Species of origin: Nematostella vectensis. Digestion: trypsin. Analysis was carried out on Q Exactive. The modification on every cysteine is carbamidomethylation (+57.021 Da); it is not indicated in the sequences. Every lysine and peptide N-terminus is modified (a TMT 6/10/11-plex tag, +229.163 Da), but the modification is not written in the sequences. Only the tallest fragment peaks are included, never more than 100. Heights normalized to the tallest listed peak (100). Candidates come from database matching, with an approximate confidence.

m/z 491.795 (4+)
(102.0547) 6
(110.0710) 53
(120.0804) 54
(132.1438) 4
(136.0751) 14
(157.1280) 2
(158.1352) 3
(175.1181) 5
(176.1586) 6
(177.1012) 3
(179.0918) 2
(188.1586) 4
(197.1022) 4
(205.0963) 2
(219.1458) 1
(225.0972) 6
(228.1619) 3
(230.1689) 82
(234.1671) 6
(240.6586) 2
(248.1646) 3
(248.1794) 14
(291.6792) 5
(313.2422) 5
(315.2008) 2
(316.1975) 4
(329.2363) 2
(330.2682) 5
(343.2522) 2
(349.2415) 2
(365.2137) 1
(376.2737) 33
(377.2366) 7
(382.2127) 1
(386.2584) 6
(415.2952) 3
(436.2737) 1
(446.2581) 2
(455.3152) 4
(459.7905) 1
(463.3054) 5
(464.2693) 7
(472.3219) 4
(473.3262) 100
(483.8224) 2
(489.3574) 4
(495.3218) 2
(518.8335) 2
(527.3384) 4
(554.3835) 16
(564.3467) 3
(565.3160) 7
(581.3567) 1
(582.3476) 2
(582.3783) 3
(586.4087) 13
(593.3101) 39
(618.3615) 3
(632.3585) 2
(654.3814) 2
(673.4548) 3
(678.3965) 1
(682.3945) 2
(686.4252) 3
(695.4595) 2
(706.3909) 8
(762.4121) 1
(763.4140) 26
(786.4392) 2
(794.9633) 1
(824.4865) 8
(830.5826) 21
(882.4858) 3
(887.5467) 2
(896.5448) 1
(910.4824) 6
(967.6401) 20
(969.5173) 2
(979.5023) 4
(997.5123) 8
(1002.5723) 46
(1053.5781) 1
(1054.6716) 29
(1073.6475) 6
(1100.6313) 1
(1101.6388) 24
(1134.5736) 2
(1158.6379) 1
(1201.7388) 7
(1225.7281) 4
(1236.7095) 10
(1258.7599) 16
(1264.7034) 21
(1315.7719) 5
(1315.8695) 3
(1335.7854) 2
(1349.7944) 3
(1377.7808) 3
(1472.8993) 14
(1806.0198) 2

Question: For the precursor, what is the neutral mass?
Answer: By the relation M = (m/z − 1.00728) × 4, M is 1963.151 Da.

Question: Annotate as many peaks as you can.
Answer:
y1: 376.2737
y2: 473.3262
y3: 830.5826
y4: 967.6401
y5: 1054.6716
y6: 1201.7388
y7: 1258.7599
y8^2+: 686.4252
b1: 377.2366
b2: 464.2693
b3: 593.3101
b4: 706.3909
b5: 763.4140
b6: 910.4824
b7: 997.5123
b8: 1134.5736
y2-H2O: 455.3152
y5-H2O^2+: 518.8335
b2-H2O: 446.2581
b7-H2O: 979.5023
a1: 349.2415
a2: 436.2737
a3: 565.3160
a4: 678.3965
a6: 882.4858
a7: 969.5173
int. GF-CO: 177.1012
int. SH-CO: 197.1022
int. GF: 205.0963
int. SH: 225.0972
int. HK: 495.3218
E immonium: 102.0547
H immonium: 110.0710
F immonium: 120.0804
whole tag: 230.1689

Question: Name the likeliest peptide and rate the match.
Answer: FSELGFSHKPK
Confidence: secure